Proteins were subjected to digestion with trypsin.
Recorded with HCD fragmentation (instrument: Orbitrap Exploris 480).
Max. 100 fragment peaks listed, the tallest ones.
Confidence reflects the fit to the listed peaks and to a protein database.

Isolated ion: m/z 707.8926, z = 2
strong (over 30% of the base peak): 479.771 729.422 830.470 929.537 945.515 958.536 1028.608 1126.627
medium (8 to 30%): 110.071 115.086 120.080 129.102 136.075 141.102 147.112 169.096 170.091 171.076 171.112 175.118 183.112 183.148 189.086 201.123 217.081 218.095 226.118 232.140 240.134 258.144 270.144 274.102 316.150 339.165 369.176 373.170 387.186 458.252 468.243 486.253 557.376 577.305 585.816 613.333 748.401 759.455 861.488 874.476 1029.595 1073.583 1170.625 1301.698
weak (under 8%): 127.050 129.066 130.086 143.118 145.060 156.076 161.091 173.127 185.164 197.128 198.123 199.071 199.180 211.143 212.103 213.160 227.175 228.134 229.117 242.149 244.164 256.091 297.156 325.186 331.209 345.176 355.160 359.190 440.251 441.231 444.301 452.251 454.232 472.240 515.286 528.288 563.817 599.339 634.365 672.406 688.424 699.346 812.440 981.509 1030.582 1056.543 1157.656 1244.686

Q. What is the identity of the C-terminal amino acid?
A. It is arginine (R).

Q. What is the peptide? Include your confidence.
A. IGSEVVTGDILVGR
Chance of being right: 0.99

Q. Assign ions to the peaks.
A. 175.118 -> y1, 232.140 -> y2, 331.209 -> y3, 557.376 -> y5, 672.406 -> y6, 729.422 -> y7, 830.470 -> y8, 929.537 -> y9, 1028.608 -> y10, 1157.656 -> y11, 1244.686 -> y12, 1301.698 -> y13, 171.112 -> b2, 258.144 -> b3, 387.186 -> b4, 486.253 -> b5, 240.134 -> b3-H2O, 369.176 -> b4-H2O, 468.243 -> b5-H2O, 143.118 -> a2, 359.190 -> a4, 256.091 -> int(GSE-H2O), 274.102 -> int(GSE), 316.150 -> int(SEV), 373.170 -> int(GSEV)

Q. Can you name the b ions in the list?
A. b2, b3, b4 and b5.